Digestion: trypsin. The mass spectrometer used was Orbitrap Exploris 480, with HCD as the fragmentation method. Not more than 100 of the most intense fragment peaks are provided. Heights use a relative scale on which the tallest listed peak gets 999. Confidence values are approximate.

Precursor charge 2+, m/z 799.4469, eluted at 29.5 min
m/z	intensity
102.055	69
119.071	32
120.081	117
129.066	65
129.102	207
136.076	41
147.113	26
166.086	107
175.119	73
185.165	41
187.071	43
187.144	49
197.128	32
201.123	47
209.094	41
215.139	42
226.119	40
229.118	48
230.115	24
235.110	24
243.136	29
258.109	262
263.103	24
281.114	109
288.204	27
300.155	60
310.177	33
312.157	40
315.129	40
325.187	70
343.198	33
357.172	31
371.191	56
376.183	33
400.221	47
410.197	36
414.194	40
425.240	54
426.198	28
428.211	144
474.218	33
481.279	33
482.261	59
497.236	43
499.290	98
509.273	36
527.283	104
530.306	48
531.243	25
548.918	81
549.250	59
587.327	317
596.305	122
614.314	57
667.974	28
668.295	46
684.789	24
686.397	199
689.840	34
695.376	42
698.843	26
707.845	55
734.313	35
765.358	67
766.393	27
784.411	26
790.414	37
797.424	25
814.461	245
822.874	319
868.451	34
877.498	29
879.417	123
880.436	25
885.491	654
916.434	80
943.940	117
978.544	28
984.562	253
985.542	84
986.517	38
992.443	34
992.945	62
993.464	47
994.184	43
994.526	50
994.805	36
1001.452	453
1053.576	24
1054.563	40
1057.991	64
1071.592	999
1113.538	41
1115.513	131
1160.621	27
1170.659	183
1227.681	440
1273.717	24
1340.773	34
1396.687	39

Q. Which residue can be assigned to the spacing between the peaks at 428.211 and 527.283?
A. Gap: 99.072 | Match: valine (V) | Residue mass: 99.068

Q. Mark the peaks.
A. y1 +R (175.12), y2 +L (288.20), y4 +NQ (530.31), y5 +G (587.33), y6 +V (686.40), y7 +Q (814.46), y8 +A (885.49), y9 +V (984.56), y10 +S (1071.59), y11 +V (1170.66), y12 +G (1227.68), y13 +L (1340.77), b2 +AG (129.07), b3 +E (258.11), b4 +L (371.19), b5 +G (428.21), b6 +V (527.28), b7 +S (614.31), b9 +VA (784.41), y7-NH3 (797.42), y10-H2O (1053.58), y10-NH3 (1054.56), b5-H2O (410.20), b6-H2O (509.27), b7-H2O (596.31), b8-H2O (695.38), b11-NH3 (994.53), a3 (230.12), a4 (343.20), a5 (400.22), a6 (499.29), int(GE) (187.07), int(EL-CO) (215.14), int(EL) (243.14), int(GEL) (300.16), imm. E (102.06)

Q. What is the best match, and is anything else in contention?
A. AGELGVSVAQVGNQLR
ID confidence: very likely
Lower-ranked matches: none close

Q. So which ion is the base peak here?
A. The ion y10 gives the peak at m/z 1071.592; it corresponds to the last 10 residues (SVAQVGNQLR), charge 1+.

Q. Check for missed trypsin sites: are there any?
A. Zero missed sites.

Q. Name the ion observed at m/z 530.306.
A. Peak at m/z 530.306, assigned y4: the last 4 residues (NQLR), charge 1+.